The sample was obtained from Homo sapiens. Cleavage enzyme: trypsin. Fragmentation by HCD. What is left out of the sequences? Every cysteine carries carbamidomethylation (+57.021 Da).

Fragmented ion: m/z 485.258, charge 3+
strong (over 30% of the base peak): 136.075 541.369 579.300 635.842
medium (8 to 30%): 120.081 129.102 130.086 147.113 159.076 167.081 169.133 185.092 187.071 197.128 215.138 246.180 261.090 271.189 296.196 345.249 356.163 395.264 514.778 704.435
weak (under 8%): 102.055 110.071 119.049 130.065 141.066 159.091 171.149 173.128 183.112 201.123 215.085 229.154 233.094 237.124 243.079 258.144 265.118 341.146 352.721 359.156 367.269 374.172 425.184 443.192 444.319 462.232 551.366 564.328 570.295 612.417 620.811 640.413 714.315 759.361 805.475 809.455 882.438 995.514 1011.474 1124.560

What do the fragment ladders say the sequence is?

The precursor sits at m/z 485.258 with charge 3+, so the neutral mass is 1452.752 Da.

We read the y series from the C-terminus, starting from water plus a proton (19.018):
y1 147.113: +128.095 = K
y2 246.180: +99.067 = V
y3 345.249: +99.069 = V
y4 444.319: +99.070 = V
y5 541.369: +97.050 = P
y6 704.435: +163.066 = Y
y7 805.475: +101.040 = T
End of the y ladder to MH+: 648.28 = an unread stretch

In the b series, reading runs from the N-terminus and begins at a proton (1.007):
b2 261.090: +260.083 = tentatively E + M, order unknown
b3 374.172: +113.082 = L/I

The complement of y 805.475 lies 275.12 from b 374.172: tentatively F + Q, or K + M(+15.99), order unknown

What the steps support is [260.083]L[275.12]TYPVVVK; they leave the rest open. Leu and Ile weigh the same, so both are written L.

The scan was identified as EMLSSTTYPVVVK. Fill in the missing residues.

Gap 260.083 -> EM (260.083)
Gap 275.12 -> SST (275.112)
Its calculated mass is 1452.753 Da, and the precursor gives 1452.752.

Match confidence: 0.99
Matched peaks: 102.055 = a1 | 129.102 = y1-H2O | 130.086 = y1-NH3 | 136.075 = immonium Y | 147.113 = y1 | 169.133 = PV-CO internal | 173.128 = y3^2 | 183.112 = LS-H2O internal | 197.128 = PV internal | 201.123 = LS internal | 229.154 = y2-NH3 | 233.094 = a2 | 237.124 = TY-CO internal | 243.079 = b2-H2O | 246.180 = y2 | 261.090 = b2 | 265.118 = TY internal | 271.189 = y5^2 | 296.196 = PVV internal | 345.249 = y3 | 352.721 = y6^2 | 356.163 = b3-H2O | 374.172 = b3 | 395.264 = PVVV internal | 443.192 = b4-H2O | 444.319 = y4 | 541.369 = y5 | 704.435 = y6 | 805.475 = y7